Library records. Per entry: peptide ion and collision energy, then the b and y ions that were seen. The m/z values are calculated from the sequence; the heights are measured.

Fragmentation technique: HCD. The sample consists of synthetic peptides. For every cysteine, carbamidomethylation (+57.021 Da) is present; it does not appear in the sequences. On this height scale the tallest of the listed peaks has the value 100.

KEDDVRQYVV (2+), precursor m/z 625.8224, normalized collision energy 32
118.086	9	y1
217.155	12	y2
258.145	7	b2
373.172	7	b3
436.217	14	b7++
488.199	13	b4
517.749	71	b8++
567.283	71	b9++
664.378	20	y5
743.368	9	b6
763.446	86	y6
871.427	9	b7
878.473	30	y7
993.500	82	y8
1034.490	26	b8
1122.543	100	y9
1133.559	13	b9

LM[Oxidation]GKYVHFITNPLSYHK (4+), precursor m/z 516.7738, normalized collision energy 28
147.113	3	y1
261.127	4	b2
267.637	1	y4++
284.172	9	y2
318.148	1	b3
354.691	1	b6++
372.706	17	y6++
402.883	1	b10+++
423.221	4	b7++
429.727	1	y7++
440.897	3	b11+++
446.243	1	b4
447.235	5	y3
452.907	1	y11+++
473.248	2	b12+++
480.251	2	y8++
496.755	10	b8++
510.943	1	b13+++
534.267	72	y4
536.793	1	y9++
539.953	1	b14+++
540.284	2	y13+++
553.297	12	b9++
601.990	5	y15+++
603.821	12	b10++
610.327	2	y10++
639.994	1	b16+++
647.351	12	y5
651.001	4	y16+++
660.842	100	b11++
678.857	1	y11++
708.375	1	b6
709.368	3	b12++
744.404	7	y6
765.911	1	b13++
809.922	1	y13++
845.434	3	b7
858.447	1	y7
959.488	2	b16++
959.495	2	y8
992.502	1	b8

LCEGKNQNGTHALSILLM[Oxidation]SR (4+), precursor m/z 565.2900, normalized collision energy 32
175.119	12	y1
261.639	9	y4++
262.151	11	y2
274.122	38	b2
318.181	12	y5++
374.723	3	y6++
403.165	7	b3
409.186	44	y3
413.856	17	b11+++
437.535	15	b12+++
475.230	10	b13+++
504.240	12	b14+++
522.270	100	y4
578.829	8	y10++
617.324	3	b17+++
619.332	18	y17+++
620.280	20	b11++
635.354	70	y5
655.799	33	b12++
657.864	5	y12++
662.346	42	y18+++
666.336	4	b18+++
695.347	10	b19+++
712.341	20	b13++
714.885	6	y13++
715.690	60	y19+++
748.439	17	y6
755.857	50	b14++
812.399	21	b15++
835.471	41	y7
835.936	9	y15++
868.941	14	b16++
948.555	16	y8
1019.592	9	y9

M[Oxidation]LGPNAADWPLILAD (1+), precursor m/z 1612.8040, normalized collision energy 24
641.387	19	y6
671.318	9	b7
786.345	20	b8
827.466	33	y7
972.424	93	b9
1182.561	21	b11
1295.645	100	b12
1295.663	100	y12
1352.684	24	y13
1408.729	67	b13
1479.766	41	b14

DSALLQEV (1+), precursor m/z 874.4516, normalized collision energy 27
118.086	10	y1
247.129	6	y2
274.103	57	b3
375.187	25	y3
387.187	100	b4
488.271	14	y4
500.271	43	b5
601.356	3	y5
628.330	13	b6
672.393	2	y6
757.373	19	b7

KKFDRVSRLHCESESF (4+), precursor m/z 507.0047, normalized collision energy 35
129.102	34	b2++
166.086	100	y1
253.118	31	y2
257.197	2	b2
423.251	1	b10+++
476.594	5	b11+++
509.301	2	b8++
519.293	2	b4
519.609	22	b12+++
548.619	28	b13+++
565.843	1	b9++
591.634	23	b14+++
620.644	14	b15+++
634.373	8	b10++
714.388	2	b11++
778.909	14	b12++
822.425	7	b13++
886.947	15	b14++

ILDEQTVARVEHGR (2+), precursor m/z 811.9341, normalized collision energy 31
175.119	19	y1
227.175	4	b2
232.140	6	y2
342.202	5	b3
369.199	40	y3
498.242	4	y4
512.786	4	y9++
576.815	29	y10++
597.310	7	y5
641.337	100	y11++
696.367	4	b12++
698.850	12	y12++
755.392	6	y13++
1026.558	5	b9
1254.669	28	b11
1391.728	3	b12
1448.749	8	b13